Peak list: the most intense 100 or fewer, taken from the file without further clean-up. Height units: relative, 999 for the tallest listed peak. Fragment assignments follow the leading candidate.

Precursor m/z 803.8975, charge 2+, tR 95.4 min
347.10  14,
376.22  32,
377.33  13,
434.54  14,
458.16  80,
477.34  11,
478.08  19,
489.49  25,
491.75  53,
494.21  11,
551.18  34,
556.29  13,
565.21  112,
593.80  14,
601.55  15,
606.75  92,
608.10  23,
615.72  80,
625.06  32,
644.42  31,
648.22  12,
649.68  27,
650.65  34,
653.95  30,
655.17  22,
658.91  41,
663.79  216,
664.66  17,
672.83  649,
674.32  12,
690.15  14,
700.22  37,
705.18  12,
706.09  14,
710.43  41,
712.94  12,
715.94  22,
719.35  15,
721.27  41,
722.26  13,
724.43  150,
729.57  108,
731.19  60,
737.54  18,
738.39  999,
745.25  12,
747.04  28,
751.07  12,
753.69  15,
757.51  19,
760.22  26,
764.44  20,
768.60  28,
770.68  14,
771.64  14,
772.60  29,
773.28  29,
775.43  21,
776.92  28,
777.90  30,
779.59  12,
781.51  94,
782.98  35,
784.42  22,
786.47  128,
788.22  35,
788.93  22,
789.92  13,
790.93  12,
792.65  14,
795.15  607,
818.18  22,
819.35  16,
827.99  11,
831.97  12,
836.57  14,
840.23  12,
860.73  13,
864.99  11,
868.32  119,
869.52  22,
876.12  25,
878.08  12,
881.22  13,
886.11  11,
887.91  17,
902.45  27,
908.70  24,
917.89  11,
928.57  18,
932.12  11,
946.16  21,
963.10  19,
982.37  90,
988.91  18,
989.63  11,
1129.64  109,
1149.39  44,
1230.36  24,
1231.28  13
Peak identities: b(2) = 458.16; b(7) 2+ = 565.21; b(8)-H2O 2+ = 606.75; y(5)-NH3 = 608.10; b(9)-H2O 2+ = 663.79; b(9) 2+ = 672.83; y(6)-H2O = 721.27; y(6)-H2O isotope = 722.26; b(4) = 731.19; b(10) 2+ = 738.39; precursor-H2O 2+ = 795.15; b(5) = 868.32; b(5) isotope = 869.52; b(6) = 982.37; b(7) = 1129.64; y(9) = 1149.39; b(8) = 1230.36; b(8) isotope = 1231.28
Candidates:
* [+229.1629]-LDWSHNFTNML (prob. 99%)
Mods: a TMT 6/10/11-plex tag on the N-terminus
Calculated monoisotopic mass: 1605.7813 Da
Precursor error: -0.5 ppm
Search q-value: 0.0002
Measured neutral mass: 1605.780 Da
Specificity: one end was not made by the enzyme
Stretches of unproven order: L1-D2, W3-S4

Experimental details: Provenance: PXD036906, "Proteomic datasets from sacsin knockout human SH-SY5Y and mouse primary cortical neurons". The sample comes from Mus musculus. The peptides result from digestion with trypsin. MS2 fragmentation method: CID. MS2 resolution: low (0.5 m/z tolerance).